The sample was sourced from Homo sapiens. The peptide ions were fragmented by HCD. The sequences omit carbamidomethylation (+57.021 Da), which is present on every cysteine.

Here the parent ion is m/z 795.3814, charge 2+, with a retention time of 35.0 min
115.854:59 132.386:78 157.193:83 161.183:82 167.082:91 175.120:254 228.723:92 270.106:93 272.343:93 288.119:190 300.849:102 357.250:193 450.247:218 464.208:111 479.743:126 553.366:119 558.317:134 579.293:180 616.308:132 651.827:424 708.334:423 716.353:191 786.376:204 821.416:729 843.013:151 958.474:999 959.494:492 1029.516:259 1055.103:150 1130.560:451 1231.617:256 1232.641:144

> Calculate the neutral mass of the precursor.
The value is 1588.748 Da, the product of (m/z − 1.00728) and 2.

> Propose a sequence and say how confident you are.
ASEATTAHLEEFQR
Posterior probability: 0.99

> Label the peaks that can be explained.
175.120	y1
270.106	b3-H2O
288.119	b3
450.247	y3
479.743	y7 2+
579.293	y4
616.308	y10 2+
651.827	y11 2+
708.334	y5
716.353	y12 2+
786.376	prec-H2O 2+
821.416	y6
958.474	y7
1029.516	y8
1130.560	y9
1231.617	y10